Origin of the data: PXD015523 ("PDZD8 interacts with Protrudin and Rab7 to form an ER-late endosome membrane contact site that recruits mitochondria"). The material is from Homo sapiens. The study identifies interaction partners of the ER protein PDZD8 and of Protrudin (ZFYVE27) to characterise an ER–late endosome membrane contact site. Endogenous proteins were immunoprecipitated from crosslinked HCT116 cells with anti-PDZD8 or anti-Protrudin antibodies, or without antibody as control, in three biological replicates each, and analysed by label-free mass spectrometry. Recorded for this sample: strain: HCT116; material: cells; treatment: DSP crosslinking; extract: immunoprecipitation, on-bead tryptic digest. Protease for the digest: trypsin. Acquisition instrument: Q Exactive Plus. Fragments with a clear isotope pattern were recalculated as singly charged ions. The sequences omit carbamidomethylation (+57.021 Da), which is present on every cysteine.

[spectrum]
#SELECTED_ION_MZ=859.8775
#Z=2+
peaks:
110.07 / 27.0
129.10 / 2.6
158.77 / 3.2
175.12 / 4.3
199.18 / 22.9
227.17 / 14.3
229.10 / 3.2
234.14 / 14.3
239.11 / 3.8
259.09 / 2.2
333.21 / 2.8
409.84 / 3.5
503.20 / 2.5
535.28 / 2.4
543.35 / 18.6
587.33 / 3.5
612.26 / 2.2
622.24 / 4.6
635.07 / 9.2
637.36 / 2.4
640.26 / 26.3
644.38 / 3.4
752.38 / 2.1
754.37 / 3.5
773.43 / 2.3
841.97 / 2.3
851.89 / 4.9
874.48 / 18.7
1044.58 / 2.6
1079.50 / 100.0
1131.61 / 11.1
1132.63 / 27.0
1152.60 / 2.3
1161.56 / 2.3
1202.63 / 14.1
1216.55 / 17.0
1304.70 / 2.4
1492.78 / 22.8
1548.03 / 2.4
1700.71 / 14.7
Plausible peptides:
1) (ac)-TEETHPDDDSYIVR, high, 90%
Modified residues: acetylation on the N-terminus; Molecular formula: C72H107N19O30; Calculated mass: 1717.7431 Da; Bonds covered: 5 of 13; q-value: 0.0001; Protein: Sprouty-related, EVH1 domain-containing protein 2 (SPRED2, Q7Z698); Position in protein: 2-15; Species: Homo sapiens; Residues the ladder does not order: T1-T4, P6-D8, S10-V13
Ion assignments:
* 110.07 = Imm-H
* 175.12 = y1
* 239.11 = internal-TH
* 259.09 = internal-EE
* 503.20 = b4
* 612.26 = a5
* 622.24 = b5-H2O
* 637.36 = y5
* 640.26 = b5
* 752.38 = y6
* 1079.50 = y9
* 1216.55 = y10